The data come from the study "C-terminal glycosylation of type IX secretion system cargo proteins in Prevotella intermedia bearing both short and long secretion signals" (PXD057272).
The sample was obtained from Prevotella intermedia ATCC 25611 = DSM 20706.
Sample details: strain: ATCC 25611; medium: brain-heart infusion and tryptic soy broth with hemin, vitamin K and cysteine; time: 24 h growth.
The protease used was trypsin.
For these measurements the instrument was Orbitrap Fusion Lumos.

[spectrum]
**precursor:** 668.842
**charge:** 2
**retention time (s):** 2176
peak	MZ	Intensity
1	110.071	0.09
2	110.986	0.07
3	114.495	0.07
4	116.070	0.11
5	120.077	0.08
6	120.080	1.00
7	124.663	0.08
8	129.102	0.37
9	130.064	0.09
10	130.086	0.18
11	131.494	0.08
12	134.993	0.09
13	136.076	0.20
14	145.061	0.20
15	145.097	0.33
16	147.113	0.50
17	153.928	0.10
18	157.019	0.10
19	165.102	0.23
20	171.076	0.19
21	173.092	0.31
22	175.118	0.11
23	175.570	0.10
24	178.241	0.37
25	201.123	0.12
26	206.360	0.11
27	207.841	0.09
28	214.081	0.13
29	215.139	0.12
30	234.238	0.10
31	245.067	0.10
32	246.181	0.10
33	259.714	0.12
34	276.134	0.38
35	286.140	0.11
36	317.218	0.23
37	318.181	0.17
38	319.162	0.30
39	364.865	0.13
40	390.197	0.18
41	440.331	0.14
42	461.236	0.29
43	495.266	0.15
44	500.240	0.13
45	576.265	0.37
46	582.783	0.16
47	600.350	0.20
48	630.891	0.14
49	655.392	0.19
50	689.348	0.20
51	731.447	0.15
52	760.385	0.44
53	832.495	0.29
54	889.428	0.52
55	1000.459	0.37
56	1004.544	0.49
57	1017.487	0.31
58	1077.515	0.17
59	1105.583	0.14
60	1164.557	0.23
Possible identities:
- SGSTGDTLW[Oxidation]VAVK (likely)
Precursor neutral mass: 1335.669 Da
Peak labels: 129.10 y(1)-H2O | 130.09 y(1)-NH3 | 145.06 b(2) | 147.11 y(1) | 214.08 b(3)-H2O | 246.18 y(2) | 317.22 y(3) | 731.45 y(6) | 832.50 y(7) | 1004.54 y(9) | 1105.58 y(10)